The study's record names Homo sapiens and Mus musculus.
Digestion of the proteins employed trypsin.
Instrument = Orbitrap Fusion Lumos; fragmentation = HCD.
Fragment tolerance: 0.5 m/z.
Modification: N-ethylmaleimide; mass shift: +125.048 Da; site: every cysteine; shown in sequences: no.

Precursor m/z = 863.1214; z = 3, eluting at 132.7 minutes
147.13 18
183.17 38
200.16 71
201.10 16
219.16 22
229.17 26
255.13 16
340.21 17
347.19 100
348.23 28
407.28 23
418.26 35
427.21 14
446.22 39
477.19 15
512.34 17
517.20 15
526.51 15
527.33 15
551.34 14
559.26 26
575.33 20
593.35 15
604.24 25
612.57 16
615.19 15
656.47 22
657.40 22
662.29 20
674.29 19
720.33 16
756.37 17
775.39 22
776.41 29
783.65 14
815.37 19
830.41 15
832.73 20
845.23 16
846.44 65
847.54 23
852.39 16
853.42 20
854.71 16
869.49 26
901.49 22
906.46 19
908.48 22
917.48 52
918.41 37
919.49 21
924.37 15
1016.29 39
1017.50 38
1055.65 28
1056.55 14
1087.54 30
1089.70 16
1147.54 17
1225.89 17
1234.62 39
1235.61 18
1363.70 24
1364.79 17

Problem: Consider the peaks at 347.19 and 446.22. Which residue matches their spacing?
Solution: The residue matching the gap of 99.03 is valine (V), residue mass 99.07.

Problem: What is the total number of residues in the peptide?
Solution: It contains 24 residues.

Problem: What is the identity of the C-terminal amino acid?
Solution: Residue: lysine (K).

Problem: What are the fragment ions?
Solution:
147.13,y1
559.26,y4
674.29,y5
775.39,y6
846.44,y7
917.48,y8
1087.54,y10
1234.62,y11
1363.70,y12
347.19,b3
446.22,b4
656.47,b6
852.39,b8
183.17,b2-NH3
418.26,a4
200.16,b2 or y2-H2O
847.54,y7 13C
918.41,y8 13C
1235.61,y11 13C
1364.79,y12 13C

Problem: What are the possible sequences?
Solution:
1. AQFVPLPVSVSVEFAVAATDCIAK | secure, 99%